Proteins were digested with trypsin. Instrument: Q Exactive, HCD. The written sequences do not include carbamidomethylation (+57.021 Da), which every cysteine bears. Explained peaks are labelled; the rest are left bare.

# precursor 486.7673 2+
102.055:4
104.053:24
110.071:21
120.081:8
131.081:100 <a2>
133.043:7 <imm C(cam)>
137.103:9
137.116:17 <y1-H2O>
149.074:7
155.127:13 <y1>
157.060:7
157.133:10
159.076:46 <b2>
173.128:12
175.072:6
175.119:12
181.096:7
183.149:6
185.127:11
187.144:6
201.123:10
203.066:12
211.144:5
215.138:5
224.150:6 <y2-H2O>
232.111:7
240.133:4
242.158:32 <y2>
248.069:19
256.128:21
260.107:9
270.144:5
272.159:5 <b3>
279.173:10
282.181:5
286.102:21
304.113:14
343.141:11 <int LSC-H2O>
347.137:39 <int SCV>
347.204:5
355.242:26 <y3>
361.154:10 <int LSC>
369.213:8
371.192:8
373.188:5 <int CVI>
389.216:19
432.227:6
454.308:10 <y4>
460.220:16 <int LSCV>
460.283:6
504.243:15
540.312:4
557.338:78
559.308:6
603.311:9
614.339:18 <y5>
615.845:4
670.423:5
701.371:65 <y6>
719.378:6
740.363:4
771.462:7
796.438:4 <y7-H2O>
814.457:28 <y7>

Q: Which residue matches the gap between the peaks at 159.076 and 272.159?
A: Observed 113.083, residue mass 113.084, matched to leucine or isoleucine (L/I).

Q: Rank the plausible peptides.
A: SALSCVISK[Label:13C(6)15N(2)]
Posterior probability: 99%
Other contenders: none

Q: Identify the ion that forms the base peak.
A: m/z: 131.081 | Ion: a2 | Description: the first 2 residues (SA), charge 1+, minus CO

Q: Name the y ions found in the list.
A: y1, y2, y3, y4, y5, y6 and y7.

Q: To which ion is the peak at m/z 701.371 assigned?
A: m/z 701.371, ion y6, the last 6 residues (SCVISK), charge 1+.

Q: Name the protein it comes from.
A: Tyrosine-protein kinase BAZ1B (BAZ1B, Q9UIG0), residues 493 to 501.